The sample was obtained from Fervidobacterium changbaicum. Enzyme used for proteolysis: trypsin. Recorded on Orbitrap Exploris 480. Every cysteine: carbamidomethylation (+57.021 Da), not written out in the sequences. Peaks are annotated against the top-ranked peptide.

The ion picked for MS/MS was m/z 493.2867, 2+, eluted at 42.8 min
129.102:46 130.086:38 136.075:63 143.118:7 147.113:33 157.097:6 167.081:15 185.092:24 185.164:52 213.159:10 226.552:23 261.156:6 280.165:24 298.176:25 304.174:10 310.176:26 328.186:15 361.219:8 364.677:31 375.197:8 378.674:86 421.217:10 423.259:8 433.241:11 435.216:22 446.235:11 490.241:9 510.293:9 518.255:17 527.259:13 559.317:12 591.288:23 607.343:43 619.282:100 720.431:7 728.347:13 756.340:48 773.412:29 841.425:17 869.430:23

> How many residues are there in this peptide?
Length: 9 residues.

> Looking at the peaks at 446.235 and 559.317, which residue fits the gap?
Gap of 113.082 observed, consistent with residue mass 113.084 for leucine or isoleucine (L/I).

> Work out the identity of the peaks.
y1 +K: 147.113
y2 +N: 261.156
y3 +N: 375.197
y4 +A: 446.235
y5 +L: 559.317
y5++: 280.165
y7 +DV: 773.412
b2 +VI: 213.159
b3 +D: 328.186
y1-H2O: 129.102
y1-NH3: 130.086
b3-H2O: 310.176
a2: 185.164

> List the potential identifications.
VIDVLANNK
Confidence in the match: 99%

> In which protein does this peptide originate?
CBS domain-containing protein (CBS1_05040, A0ABX5QRR9), residues 143 to 151.

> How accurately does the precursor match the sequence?
The expected m/z is 493.2875, making the error -1.6 ppm.

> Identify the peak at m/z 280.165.
m/z 280.165 is identified as y5++, representing the last 5 residues (LANNK), charge 2+.